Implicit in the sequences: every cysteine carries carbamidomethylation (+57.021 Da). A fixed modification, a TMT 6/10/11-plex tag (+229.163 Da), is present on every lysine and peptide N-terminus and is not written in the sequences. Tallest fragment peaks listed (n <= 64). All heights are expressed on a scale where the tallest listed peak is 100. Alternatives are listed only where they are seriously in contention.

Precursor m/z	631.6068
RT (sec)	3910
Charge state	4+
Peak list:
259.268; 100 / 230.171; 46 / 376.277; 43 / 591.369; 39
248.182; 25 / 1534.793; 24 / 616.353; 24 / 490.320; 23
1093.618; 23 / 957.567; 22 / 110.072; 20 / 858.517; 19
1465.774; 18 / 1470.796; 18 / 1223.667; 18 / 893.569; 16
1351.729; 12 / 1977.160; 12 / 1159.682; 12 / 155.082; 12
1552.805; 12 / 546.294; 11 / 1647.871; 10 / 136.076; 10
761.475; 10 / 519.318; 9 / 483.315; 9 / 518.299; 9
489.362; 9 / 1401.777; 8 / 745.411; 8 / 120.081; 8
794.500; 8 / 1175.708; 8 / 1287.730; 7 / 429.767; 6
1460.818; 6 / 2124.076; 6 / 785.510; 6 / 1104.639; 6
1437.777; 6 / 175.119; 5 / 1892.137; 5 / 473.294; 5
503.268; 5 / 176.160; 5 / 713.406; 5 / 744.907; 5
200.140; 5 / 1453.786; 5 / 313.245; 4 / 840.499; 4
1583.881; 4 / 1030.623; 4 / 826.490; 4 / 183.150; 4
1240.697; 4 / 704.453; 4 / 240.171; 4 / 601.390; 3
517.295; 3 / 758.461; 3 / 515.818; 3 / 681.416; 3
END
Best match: M[+15.9949]GIPTIVHEQNSLPGITNK
ID confidence: 0.99
Modified residues: oxidation on M1 | Chemical formula: C105[13C]8H189N27[15N]2O33S | Bonds covered: 12 of 18 | Protein match: UDP-N-acetylglucosamine--N-acetylmuramyl-(pentapeptide) pyrophosphoryl-undecaprenol N-acetylglucosamine transferase (murG, P37585) | Position in protein: 114-132
Peak identities:
| m/z | ion |
|---|---|
| 110.072 | Imm-H |
| 230.171 | whole tag |
| 376.277 | y1 |
| 429.767 | y6^2 |
| 473.294 | y2-NH3 |
| 483.315 | b3-CH4SO |
| 490.320 | y2 |
| 519.318 | a3 |
| 591.369 | y3 |
| 681.416 | b5-CH4SO |
| 704.453 | y4 |
| 745.411 | b5 |
| 761.475 | y5 |
| 794.500 | b6-CH4SO |
| 893.569 | b7-CH4SO |
| 957.567 | b7 |
| 1030.623 | b8-CH4SO |
| 1223.667 | b9 |
| 1287.730 | b10-CH4SO |
| 1351.729 | b10 |
| 1401.777 | b11-CH4SO |
| 1437.777 | a11 |
| 1465.774 | b11 |
| 1534.793 | b12-H2O |
| 1552.805 | b12 |
| 1647.871 | b13-H2O |

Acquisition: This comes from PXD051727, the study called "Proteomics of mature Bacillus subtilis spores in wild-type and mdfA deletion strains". Sample source (organism): Bacillus subtilis PY79. The sample: strain: PY79; material: mature spores; extract: high pH reversed-phase peptide fraction; fraction: 5. Digestion of the proteins employed trypsin. Spectra were acquired on Orbitrap Fusion.